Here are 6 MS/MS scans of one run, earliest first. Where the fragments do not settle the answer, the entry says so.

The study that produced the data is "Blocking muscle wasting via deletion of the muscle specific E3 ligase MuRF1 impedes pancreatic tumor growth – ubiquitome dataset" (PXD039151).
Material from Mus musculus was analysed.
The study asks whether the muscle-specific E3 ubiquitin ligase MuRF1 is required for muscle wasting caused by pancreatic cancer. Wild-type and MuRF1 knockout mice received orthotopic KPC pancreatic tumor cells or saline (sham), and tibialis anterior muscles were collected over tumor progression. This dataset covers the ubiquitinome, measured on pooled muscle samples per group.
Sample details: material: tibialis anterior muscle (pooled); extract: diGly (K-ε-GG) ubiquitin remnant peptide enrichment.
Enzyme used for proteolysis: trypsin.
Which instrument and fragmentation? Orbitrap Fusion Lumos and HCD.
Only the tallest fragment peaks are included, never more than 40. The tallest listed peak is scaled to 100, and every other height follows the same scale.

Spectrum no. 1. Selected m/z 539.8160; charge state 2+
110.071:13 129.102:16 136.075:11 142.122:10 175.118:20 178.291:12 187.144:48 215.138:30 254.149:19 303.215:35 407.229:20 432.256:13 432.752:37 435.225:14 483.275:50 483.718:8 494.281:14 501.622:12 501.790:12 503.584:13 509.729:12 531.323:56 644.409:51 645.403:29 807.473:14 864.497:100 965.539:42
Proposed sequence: LTGYIVEKR (35%); ITGYLVEKR (30%); ITGYIVEKR (30%)
The sequence fits with Ile and with Leu.
Fragment annotation under the best match: 175.118 y1, 303.215 y2, 432.256 y3, 531.323 y4, 644.409 y5, 807.473 y6, 864.497 y7, 432.752 y7 2+, 965.539 y8, 483.275 y8 2+, 215.138 b2, 435.225 b4, 254.149 b3-H2O, 187.144 a2, 407.229 a4, 136.075 imm. Y

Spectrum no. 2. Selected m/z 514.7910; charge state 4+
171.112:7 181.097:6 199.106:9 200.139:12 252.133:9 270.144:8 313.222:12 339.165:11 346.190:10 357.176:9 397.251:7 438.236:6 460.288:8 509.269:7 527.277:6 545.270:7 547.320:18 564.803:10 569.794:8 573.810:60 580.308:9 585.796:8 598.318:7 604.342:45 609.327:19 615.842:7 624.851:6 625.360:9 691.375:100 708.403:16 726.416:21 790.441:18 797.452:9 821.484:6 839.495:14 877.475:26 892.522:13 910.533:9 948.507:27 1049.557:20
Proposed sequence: AKIPGTGTLAPTASVSGSK[GG]AK (99%)
Fragment annotation: 460.288 y3, 547.320 y4, 604.342 y5, 691.375 y6, 346.190 y6 2+, 790.441 y7, 877.475 y8, 948.507 y9, 1049.557 y10, 573.810 y11 2+, 609.327 y12 2+, 200.139 b2, 313.222 b3, 625.360 b7, 726.416 b8, 839.495 b9, 910.533 b10, 564.803 y11-H2O 2+, 708.403 b8-H2O, 821.484 b9-H2O, 892.522 b10-H2O, 624.851 b14-H2O 2+, 171.112 internal-PT-CO, 181.097 internal-PT-H2O, 199.106 internal-PT, 252.133 internal-APT-H2O, 270.144 internal-APT, 357.176 internal-PTAS

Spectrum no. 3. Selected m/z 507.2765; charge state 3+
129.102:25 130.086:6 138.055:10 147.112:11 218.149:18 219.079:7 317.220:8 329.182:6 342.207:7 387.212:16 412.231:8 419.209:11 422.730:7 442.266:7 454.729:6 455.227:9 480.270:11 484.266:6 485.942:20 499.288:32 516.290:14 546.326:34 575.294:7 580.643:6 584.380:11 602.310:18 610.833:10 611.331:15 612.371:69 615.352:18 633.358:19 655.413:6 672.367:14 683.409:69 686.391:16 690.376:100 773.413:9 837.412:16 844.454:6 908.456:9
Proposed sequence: KAEIGIAM[Oxidation]GSGTAVAK (99%)
Fragment annotation: 147.112 y1, 218.149 y2, 317.220 y3, 546.326 y6, 633.358 y7, 690.376 y8, 837.412 y9, 419.209 y9 2+, 908.456 y10, 454.729 y10 2+, 329.182 b3, 442.266 b4, 499.288 b5, 612.371 b6, 683.409 b7, 342.207 b7 2+, 602.310 b13 2+, 129.102 y1-H2O, 130.086 y1-NH3, 615.352 y7-H2O, 672.367 y8-H2O, 773.413 y9-CH4SO, 387.212 y9-CH4SO 2+, 844.454 y10-CH4SO, 422.730 y10-CH4SO 2+, 584.380 a6, 655.413 a7, 485.942 precursor-CH4SO 3+, 219.079 internal-AM[Oxidation]

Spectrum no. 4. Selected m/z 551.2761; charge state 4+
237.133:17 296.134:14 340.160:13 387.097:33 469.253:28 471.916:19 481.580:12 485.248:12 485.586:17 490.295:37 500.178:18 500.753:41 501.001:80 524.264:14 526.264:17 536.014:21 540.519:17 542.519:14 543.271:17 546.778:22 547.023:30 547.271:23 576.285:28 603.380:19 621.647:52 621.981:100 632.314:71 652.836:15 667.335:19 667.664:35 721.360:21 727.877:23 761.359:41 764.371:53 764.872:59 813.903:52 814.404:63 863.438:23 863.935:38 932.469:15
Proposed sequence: TTHHVVSGLRESHEYFFR (99%)
Fragment annotation: 469.253 y3, 632.314 y4, 761.359 y5, 764.371 y12 2+, 813.903 y13 2+, 863.438 y14 2+, 621.647 y15 3+, 667.335 y16 3+, 500.753 y16 4+, 340.160 b3, 576.285 b5, 652.836 b12 2+, 721.360 b13 2+, 524.264 b14 3+, 546.778 precursor-H2O 4+, 547.023 precursor-NH3 4+, 501.001 y16 4+ isotope, 547.271 precursor-NH3 4+ isotope, 621.981 y15 3+ isotope, 667.664 y16 3+ isotope, 764.872 y12 2+ isotope, 814.404 y13 2+ isotope, 863.935 y14 2+ isotope

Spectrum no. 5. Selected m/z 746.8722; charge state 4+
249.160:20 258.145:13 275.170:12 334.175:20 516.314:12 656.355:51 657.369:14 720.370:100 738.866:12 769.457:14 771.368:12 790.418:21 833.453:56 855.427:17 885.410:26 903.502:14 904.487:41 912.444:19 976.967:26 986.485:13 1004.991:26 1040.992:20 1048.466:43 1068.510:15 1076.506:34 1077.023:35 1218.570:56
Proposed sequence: KKEFEM[Oxidation]SNLQSKIEDEQALGM[Oxidation]QLQK (90%)
Fragment annotation: 275.170 y2, 516.314 y4, 720.370 y6, 833.453 y7, 904.487 y8, 790.418 b13 2+, 912.444 b15 2+, 976.967 b16 2+, 1040.992 b17 2+, 1076.506 b18 2+, 258.145 y2-NH3, 769.457 y7-CH4SO

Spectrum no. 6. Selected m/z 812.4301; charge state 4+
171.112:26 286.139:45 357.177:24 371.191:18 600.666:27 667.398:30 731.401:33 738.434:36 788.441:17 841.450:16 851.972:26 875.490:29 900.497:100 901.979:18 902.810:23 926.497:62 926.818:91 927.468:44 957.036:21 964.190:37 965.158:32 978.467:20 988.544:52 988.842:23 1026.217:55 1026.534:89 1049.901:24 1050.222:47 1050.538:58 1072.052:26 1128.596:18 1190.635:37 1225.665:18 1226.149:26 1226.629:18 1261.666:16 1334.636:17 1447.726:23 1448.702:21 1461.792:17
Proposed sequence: VADALANAAGHLDDLPGALSALSDLHAHK[GG]LR (99%)
Fragment annotation: 667.398 y4, 738.434 y5, 875.490 y6, 1190.635 y9, 1461.792 y12, 731.401 y12 2+, 851.972 y15 2+, 900.497 y16 2+, 600.666 y16 3+, 957.036 y17 2+, 1072.052 y19 2+, 1128.596 y20 2+, 1225.665 y22 2+, 902.810 y25 3+, 926.497 y26 3+, 964.190 y27 3+, 1026.217 y29 3+, 1049.901 y30 3+, 171.112 b2, 286.139 b3, 357.177 b4, 1334.636 b14, 1447.726 b15, 371.191 internal-ADAL